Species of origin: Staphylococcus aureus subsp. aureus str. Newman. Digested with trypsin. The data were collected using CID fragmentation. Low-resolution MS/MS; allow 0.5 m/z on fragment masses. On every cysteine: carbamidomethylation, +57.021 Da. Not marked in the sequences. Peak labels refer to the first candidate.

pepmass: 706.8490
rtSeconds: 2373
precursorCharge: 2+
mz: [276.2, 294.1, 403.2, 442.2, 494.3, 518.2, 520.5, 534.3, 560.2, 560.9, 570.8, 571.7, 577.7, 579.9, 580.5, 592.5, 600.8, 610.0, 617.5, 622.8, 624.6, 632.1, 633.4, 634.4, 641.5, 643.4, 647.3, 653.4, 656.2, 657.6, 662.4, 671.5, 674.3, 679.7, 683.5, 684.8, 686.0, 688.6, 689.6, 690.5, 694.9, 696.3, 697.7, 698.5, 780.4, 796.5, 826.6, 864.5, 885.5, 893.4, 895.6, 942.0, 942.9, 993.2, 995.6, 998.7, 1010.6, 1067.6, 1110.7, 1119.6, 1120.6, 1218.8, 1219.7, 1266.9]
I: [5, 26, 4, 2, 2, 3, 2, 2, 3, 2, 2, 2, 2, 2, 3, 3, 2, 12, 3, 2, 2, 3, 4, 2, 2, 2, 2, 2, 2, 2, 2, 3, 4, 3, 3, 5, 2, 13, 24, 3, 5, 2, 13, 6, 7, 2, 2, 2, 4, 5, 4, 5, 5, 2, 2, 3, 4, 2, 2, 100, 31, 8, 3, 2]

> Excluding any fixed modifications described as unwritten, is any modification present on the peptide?
No modifications to list.

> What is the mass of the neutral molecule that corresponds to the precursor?
With 1.00728 as the proton mass, (m/z − 1.00728) × 2 = 1411.683 Da.

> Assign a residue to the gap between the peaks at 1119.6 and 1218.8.
The distance between the peaks is 99.2, which fits the residue mass of valine (V), 99.1.

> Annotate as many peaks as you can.
403.2 (y3 +NNR), 518.2 (y4 +D), 617.5 (y5 +V), 780.4 (y6 +Y), 893.4 (y7 +L), 1119.6 (y9 +PE), 1218.8 (y10 +V), 610.0 (y10²⁺), 294.1 (b3 +GHV), 633.4 (b6 +PEL), 796.5 (b7 +Y), 895.6 (b8 +V), 1010.6 (b9 +D), 276.2 (b3-H2O), 697.7 (precursor-H2O²⁺), 634.4 (b6 13C), 1120.6 (y9 13C), 1219.7 (y10 13C)

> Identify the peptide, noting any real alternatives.
GHVPELYVDNNR, probability 0.99

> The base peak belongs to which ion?
It is y9 at m/z 1119.6: the last 9 residues (PELYVDNNR), charge 1+.

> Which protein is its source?
Primosomal protein DnaI (dnaI, A0A0H3K8Y4), residues 78 to 89.